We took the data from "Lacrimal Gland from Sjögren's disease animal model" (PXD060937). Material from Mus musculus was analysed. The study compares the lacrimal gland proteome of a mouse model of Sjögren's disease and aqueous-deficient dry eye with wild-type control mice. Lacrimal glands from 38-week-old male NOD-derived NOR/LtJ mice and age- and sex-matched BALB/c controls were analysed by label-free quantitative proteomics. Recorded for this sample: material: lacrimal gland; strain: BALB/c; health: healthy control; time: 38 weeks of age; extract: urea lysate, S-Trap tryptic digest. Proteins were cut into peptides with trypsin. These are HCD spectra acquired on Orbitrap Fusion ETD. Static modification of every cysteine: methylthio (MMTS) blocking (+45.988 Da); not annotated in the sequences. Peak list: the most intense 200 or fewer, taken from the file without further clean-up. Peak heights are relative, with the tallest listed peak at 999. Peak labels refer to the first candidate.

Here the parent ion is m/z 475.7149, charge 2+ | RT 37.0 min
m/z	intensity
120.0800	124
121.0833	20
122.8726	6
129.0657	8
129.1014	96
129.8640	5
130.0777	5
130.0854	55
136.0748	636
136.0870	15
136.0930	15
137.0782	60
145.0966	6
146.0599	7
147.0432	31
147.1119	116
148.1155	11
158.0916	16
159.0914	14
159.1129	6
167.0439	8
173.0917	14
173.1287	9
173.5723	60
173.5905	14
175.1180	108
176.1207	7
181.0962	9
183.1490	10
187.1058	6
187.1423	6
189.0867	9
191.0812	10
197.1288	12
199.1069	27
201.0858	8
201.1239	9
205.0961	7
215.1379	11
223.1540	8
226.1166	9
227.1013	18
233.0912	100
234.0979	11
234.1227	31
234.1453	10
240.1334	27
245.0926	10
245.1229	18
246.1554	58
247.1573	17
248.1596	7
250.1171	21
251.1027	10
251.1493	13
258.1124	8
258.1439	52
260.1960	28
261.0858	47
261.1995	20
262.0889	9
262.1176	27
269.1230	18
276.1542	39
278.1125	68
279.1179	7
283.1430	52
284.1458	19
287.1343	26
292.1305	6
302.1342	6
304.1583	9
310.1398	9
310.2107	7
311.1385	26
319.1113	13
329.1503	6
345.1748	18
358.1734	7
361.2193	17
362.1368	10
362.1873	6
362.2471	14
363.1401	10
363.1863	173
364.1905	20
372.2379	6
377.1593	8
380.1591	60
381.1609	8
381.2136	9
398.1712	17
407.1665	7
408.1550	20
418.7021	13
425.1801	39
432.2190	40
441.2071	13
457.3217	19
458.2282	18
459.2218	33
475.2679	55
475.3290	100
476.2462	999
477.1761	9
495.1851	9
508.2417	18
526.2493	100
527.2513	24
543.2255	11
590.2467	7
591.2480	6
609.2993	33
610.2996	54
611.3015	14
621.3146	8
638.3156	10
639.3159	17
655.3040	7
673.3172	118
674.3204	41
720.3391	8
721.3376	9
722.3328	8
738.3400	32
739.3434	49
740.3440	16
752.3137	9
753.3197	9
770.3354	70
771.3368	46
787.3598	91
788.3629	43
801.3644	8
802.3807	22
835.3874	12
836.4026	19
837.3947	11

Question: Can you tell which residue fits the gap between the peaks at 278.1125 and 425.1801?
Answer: Gap 147.0676: phenylalanine (F), residue mass 147.0684.

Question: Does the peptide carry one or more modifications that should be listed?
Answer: No, nothing to report.

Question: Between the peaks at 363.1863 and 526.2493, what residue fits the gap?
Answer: Spacing 163.0630 -> tyrosine (Y), residue mass 163.0633.

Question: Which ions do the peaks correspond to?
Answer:
ion	m/z
y1	147.1119
y2	276.1542
y3	363.1863
y4	526.2493
y5	673.3172
y6	787.3598
b2	278.1125
b3	425.1801
y1-H2O	129.1014
y1-NH3	130.0854
y2-H2O	258.1439
y3-H2O	345.1748
y4-H2O	508.2417
y5-H2O	655.3040
y6-NH3	770.3354
b2-NH3	261.0858
b3-H2O	407.1665
b3-NH3	408.1550
a2	250.1171
internal YS-H2O	233.0912
internal NF-CO	234.1227
internal YS	251.1027
internal NF	262.1176
internal FY-CO	283.1430
internal FY	311.1385
internal FYS-H2O	380.1591
internal FYS	398.1712
immonium F	120.0800
immonium Y	136.0748
immonium F+i	121.0833
immonium Y+i	137.0782
y1+i	148.1155
b2-NH3+i	262.0889
b2+i	279.1179
internal FY-CO+i	284.1458
y3+i	364.1905
internal FYS-H2O+i	381.1609
y4+i	527.2513
y5+i	674.3204
y6-NH3+i	771.3368
y6+i	788.3629

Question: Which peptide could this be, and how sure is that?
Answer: YNFYSEK - firm

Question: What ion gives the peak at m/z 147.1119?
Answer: m/z: 147.1119 | Ion: y1 | Description: the last residue (K), charge 1+

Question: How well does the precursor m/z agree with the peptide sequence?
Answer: With a calculated m/z of 475.7164, the error comes to -3.0 ppm.

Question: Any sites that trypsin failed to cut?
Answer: It has none.